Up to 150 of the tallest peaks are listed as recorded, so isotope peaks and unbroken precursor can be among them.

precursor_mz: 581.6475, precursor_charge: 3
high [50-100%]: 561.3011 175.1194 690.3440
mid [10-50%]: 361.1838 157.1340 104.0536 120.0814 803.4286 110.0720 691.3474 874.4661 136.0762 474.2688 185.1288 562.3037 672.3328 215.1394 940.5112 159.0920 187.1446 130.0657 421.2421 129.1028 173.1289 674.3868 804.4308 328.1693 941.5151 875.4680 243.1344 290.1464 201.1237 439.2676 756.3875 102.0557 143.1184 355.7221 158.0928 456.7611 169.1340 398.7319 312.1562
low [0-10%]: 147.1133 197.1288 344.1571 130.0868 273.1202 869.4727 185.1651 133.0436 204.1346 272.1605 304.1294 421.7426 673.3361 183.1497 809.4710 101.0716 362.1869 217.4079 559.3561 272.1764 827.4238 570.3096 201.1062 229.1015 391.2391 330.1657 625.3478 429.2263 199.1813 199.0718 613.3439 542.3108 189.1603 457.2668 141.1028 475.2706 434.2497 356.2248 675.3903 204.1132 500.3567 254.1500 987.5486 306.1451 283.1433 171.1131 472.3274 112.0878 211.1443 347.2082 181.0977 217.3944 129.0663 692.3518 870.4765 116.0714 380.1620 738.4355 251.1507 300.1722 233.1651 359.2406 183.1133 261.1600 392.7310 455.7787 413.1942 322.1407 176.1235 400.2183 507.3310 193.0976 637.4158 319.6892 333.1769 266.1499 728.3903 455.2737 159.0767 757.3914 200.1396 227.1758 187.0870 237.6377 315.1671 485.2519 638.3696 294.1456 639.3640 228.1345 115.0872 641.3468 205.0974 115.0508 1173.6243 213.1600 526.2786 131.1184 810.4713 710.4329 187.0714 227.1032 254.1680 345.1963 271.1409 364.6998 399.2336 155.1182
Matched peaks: 102.0557: Imm-E, 104.0536: Imm-M, 112.0878: Imm-R-17, 157.1340: internal IA-28, 158.0928: y1-17, 159.0767: internal AD-28, 159.0920: Imm-W, 169.1340: internal PV-28, 173.1289: internal SL-28, 175.1194: y1, 176.1235: y1 isotope, 181.0977: y3^2+, 183.1133: internal SL-18, 185.1288: internal IA, 187.0714: internal AD, 197.1288: internal PV, 201.1062: a2, 201.1237: internal SL, 215.1394: internal IE-28, 229.1015: b2, 237.6377: y4^2+, 243.1344: internal IE, 254.1500: internal SLA-18, 272.1605: internal SLA, 273.1202: y2-17, 290.1464: y2, 300.1722: a3, 312.1562: internal IES-18, 328.1693: b3, 330.1657: internal IES, 344.1571: y3-17, 361.1838: y3, 362.1869: y3 isotope, 429.2263: y8-17^2+, 439.2676: internal PVK[GG], 474.2688: y4, 475.2706: y4 isotope, 542.3108: a4, 561.3011: y5, 562.3037: y5 isotope, 570.3096: b4, 613.3439: internal K[GG]WIA, 625.3478: internal PVK[GG]W, 672.3328: y6-18, 673.3361: y6-18 isotope, 690.3440: y6, 691.3474: y6 isotope, 692.3518: y6 2nd isotope, 728.3903: a5, 738.4355: internal PVK[GG]WI, 756.3875: b5, 757.3914: b5 isotope, 803.4286: y7, 804.4308: y7 isotope, 809.4710: internal PVK[GG]WIA, 810.4713: internal PVK[GG]WIA isotope, 869.4727: b6, 870.4765: b6 isotope, 874.4661: y8, 875.4680: y8 isotope, 940.5112: b7, 941.5151: b7 isotope, 987.5486: y9, 1173.6243: y10
Top hit: MPVK[GG]WIAIESLADR
Posterior probability: 0.99
Formula: C78H127N21O22S | Intensity explained: 64% | Cleavages seen: 12 of 13

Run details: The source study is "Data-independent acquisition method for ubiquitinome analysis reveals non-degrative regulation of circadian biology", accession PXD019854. Species: Homo sapiens. Lysis in SDC buffer, reduction/alkylation, trypsin/LysC digestion; basic reversed-phase fractionation into 96 fractions concatenated into pools; K-ε-GG antibody diGly enrichment; nanoLC (50 cm C18) on Q Exactive HF-X, DDA Top12 HCD for library. Conditions of this sample: strain: U2OS; material: cells; treatment: MG132 (proteasome inhibitor); dose: 10 µM; time: 4 h; medium: DMEM with 10% fetal bovine serum; extract: diGly (K-ε-GG) antibody enrichment; fraction: pool P2. Enzyme: trypsin. Frag. method: HCD.